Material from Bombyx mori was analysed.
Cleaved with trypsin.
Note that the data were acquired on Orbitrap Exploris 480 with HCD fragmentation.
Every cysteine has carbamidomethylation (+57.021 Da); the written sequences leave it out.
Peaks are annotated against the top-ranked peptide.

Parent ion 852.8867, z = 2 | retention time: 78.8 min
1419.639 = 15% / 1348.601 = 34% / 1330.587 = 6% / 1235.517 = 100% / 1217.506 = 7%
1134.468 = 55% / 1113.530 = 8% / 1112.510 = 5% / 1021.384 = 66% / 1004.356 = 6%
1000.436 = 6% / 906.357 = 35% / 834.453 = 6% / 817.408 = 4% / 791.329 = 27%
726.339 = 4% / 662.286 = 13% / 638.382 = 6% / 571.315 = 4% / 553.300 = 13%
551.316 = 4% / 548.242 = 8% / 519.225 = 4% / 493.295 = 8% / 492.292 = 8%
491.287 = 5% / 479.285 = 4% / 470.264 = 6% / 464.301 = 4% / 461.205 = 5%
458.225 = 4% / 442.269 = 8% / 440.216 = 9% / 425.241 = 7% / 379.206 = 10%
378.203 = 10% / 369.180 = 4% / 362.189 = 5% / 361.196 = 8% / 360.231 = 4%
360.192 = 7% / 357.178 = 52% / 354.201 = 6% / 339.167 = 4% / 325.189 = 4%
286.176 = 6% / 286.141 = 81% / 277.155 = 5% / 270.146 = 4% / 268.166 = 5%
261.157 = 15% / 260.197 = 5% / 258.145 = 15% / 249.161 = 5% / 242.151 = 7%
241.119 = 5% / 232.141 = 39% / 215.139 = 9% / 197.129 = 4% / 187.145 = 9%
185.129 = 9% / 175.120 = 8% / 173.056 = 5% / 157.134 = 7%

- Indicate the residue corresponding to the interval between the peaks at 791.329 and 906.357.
  The spacing comes out at 115.028. That corresponds to aspartate (D), residue mass 115.027.

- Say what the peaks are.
  175.12 = y1, 232.14 = y2, 548.24 = y5, 662.29 = y6, 791.33 = y7, 906.36 = y8, 1021.38 = y9, 1134.47 = y10, 1235.52 = y11, 1348.60 = y12, 1419.64 = y13, 173.06 = b2, 286.14 = b3, 357.18 = b4, 470.26 = b5, 571.32 = b6, 1004.36 = y9-NH3, 1217.51 = y11-H2O, 1330.59 = y12-H2O, 339.17 = b4-H2O, 553.30 = b6-H2O, 258.15 = a3, 442.27 = a5, 157.13 = int(LA-CO), 185.13 = int(LA), 187.15 = int(LT-CO), 197.13 = int(LT-H2O), 215.14 = int(LT), 242.15 = int(GLA), 268.17 = int(ALT-H2O), 286.18 = int(ALT)

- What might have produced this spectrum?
  1) DGLALTLDDENSNDGR - 0.99

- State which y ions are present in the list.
  y1, y2, y5, y6, y7, y8, y9, y10, y11, y12 and y13.

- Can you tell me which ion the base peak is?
  Peak at m/z 1235.517, assigned y11: the last 11 residues (TLDDENSNDGR), charge 1+.